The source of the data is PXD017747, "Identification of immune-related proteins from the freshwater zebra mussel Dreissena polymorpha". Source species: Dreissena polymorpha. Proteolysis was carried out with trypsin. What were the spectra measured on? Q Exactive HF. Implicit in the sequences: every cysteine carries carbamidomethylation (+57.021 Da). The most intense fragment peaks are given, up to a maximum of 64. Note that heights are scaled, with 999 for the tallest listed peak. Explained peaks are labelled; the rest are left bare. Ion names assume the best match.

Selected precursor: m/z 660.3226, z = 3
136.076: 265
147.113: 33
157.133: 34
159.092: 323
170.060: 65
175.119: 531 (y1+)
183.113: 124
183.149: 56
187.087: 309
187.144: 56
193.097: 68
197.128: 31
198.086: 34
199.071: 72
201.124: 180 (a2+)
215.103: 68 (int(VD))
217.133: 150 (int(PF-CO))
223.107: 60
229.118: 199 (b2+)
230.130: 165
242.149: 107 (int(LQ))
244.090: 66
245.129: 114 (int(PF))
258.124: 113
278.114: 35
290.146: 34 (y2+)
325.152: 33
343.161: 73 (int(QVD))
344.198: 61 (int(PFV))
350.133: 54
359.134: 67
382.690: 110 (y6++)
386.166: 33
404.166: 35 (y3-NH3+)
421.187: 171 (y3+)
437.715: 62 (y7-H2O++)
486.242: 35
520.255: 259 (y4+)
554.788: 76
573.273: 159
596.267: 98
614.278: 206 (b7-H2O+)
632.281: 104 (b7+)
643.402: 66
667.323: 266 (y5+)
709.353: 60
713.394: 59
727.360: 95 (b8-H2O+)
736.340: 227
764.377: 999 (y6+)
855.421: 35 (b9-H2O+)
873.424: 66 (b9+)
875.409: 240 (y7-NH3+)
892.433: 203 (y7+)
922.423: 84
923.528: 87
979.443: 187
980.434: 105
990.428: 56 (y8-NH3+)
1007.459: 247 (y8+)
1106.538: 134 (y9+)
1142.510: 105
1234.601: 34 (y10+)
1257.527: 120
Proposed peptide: LDTGSGTLQVDQPFVMDR, probability 99%
Precursor error: -0.3 ppm | Bonds covered: 12 of 17 | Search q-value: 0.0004 | Organism: Dreissena polymorpha | Measured neutral mass: 1977.946 Da
Another precursor seems to contribute: AWGYGWDYGWYSSSHR, 3+, precursor 659.95. Ions: b2+ = 258.124 | y4+ = 486.242 | y5+ = 573.273 | y6+ = 736.340 | y7+ = 922.423 | y8+ = 979.443 | y10+ = 1257.527